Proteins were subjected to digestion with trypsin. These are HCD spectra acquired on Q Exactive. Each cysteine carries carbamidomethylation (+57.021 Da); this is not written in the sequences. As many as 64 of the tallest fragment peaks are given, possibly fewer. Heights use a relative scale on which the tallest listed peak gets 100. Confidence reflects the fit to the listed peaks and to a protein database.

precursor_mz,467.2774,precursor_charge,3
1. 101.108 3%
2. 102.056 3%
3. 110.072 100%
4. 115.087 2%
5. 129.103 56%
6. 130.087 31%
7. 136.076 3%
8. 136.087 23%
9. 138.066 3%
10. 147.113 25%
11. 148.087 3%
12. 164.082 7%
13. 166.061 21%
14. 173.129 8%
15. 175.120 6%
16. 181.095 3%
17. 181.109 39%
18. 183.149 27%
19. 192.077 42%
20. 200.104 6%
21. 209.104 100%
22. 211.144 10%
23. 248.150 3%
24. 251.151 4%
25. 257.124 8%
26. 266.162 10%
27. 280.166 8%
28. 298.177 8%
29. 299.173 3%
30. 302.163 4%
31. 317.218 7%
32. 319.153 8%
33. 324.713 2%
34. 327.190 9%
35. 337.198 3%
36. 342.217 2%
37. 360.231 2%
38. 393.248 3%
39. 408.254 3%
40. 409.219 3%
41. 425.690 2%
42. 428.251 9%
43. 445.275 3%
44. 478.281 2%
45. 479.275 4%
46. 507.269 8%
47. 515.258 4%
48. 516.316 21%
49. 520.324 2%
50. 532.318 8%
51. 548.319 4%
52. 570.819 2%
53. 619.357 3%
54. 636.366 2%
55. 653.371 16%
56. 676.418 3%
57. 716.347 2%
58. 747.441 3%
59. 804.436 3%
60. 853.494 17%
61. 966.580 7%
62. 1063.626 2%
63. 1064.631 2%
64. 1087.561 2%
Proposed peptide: AHKPLSIHAQGIK
Confidence: 0.99
Runners-up: n/a
Calculated monoisotopic mass: 1398.8096 Da | Precursor error: +0.6 ppm | Matched intensity: 75% | Bonds covered: 10 of 12 | Neutral mass: 1398.810 Da
Peak labels:
1. 101.108 3% <immonium K>
2. 102.056 3% <?>
3. 110.072 100% <immonium H>
4. 115.087 2% <?>
5. 129.103 56% <y1-H2O>
6. 130.087 31% <y1-NH3>
7. 136.076 3% <?>
8. 136.087 23% <?>
9. 138.066 3% <?>
10. 147.113 25% <y1>
11. 148.087 3% <?>
12. 164.082 7% <?>
13. 166.061 21% <?>
14. 173.129 8% <?>
15. 175.120 6% <?>
16. 181.095 3% <?>
17. 181.109 39% <a2>
18. 183.149 27% <int PL-CO>
19. 192.077 42% <?>
20. 200.104 6% <int AQ>
21. 209.104 100% <b2>
22. 211.144 10% <int PL>
23. 248.150 3% <?>
24. 251.151 4% <int IH>
25. 257.124 8% <int AQG>
26. 266.162 10% <int HK>
27. 280.166 8% <int PLS-H2O>
28. 298.177 8% <int PLS>
29. 299.173 3% <int QGI>
30. 302.163 4% <?>
31. 317.218 7% <y3>
32. 319.153 8% <?>
33. 324.713 2% <?>
34. 327.190 9% <y6 2+>
35. 337.198 3% <b3>
36. 342.217 2% <?>
37. 360.231 2% <?>
38. 393.248 3% <?>
39. 408.254 3% <?>
40. 409.219 3% <int SIHA>
41. 425.690 2% <?>
42. 428.251 9% <y4-NH3>
43. 445.275 3% <y4>
44. 478.281 2% <b9 2+>
45. 479.275 4% <?>
46. 507.269 8% <?>
47. 515.258 4% <?>
48. 516.316 21% <y5>
49. 520.324 2% <?>
50. 532.318 8% <y10 2+>
51. 548.319 4% <int PLSIH>
52. 570.819 2% <b11 2+>
53. 619.357 3% <int PLSIHA>
54. 636.366 2% <?>
55. 653.371 16% <y6>
56. 676.418 3% <?>
57. 716.347 2% <?>
58. 747.441 3% <b7>
59. 804.436 3% <?>
60. 853.494 17% <y8>
61. 966.580 7% <y9>
62. 1063.626 2% <y10>
63. 1064.631 2% <y10 M+1>
64. 1087.561 2% <?>